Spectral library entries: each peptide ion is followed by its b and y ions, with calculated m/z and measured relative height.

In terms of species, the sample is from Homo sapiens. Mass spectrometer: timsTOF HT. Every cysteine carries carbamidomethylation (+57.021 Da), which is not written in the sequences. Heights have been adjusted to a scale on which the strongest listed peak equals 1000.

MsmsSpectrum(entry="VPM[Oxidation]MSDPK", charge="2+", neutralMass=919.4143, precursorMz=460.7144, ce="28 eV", mz=[244.166, 446.225, 677.263, 724.300, 821.353], height=[952, 952, 984, 1000, 556], annotation=["y2+", "y4+", "b6+", "y6+", "y7+"])

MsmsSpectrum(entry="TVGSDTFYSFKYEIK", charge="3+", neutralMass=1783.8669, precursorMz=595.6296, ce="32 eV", mz=[389.239, 663.342, 680.398, 792.883, 827.466, 914.498, 1077.562, 1224.630], height=[602, 1000, 860, 828, 505, 742, 484, 516], annotation=["y3+", "y10++", "y5+", "y13++", "y6+", "y7+", "y8+", "y9+"])

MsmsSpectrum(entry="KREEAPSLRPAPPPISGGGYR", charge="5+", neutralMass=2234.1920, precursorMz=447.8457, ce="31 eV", mz=[272.148, 285.203, 307.666, 338.182, 395.204, 452.225, 452.238, 509.247, 534.301, 543.289, 582.828, 596.279, 614.326, 618.346, 709.363, 806.416, 911.484], height=[424, 429, 554, 326, 467, 489, 451, 543, 489, 207, 332, 424, 239, 1000, 261, 337, 212], annotation=["b4++", "b2+", "b5++", "y2+", "y3+", "y4+", "y9++", "y5+", "b9++", "b4+", "b10++", "y6+", "b5+", "b11++", "y7+", "y8+", "y18++"])